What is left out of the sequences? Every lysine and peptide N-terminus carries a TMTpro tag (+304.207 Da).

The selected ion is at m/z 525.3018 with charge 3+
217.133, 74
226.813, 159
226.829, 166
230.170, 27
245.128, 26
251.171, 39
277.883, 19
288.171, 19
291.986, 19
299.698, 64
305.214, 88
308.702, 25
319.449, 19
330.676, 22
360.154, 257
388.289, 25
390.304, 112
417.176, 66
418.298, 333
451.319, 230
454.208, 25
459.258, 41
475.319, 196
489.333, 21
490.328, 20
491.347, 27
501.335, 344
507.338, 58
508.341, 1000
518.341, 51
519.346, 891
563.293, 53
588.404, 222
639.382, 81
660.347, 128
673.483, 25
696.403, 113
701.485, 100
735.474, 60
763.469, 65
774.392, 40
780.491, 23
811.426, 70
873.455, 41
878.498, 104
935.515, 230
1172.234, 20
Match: ITPFN[Deamidated]GMGK
Confidence: 0.99
Modifications: deamidation on N5
Monoisotopic mass: 1572.8831 Da
Error: +0.3 ppm
Intensity explained: 76%
Cleavages seen: 7 of 8
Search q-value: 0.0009
Source protein: Dihydrolipoyl dehydrogenase (lpdA, Q6MJP0)
Residues: 110-118
Protein's organism: Bdellovibrio bacteriovorus
Precursor neutral mass: 1572.884 Da
Fragment assignments:
217.13	internal-PF-CO
245.13	internal-PF
305.21	whole tag
360.15	internal-PFN[Deamidated]
390.30	a1
417.18	internal-PFN[Deamidated]G
418.30	b1
451.32	y1
490.33	y2-H2O
491.35	a2
501.34	b2-H2O
508.34	y2
519.35	b2
588.40	a3
639.38	y3
696.40	y4
735.47	a4
763.47	b4
811.43	y5
878.50	b5
935.52	b6

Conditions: Digestion was done with trypsin. MS used: Orbitrap Fusion Lumos.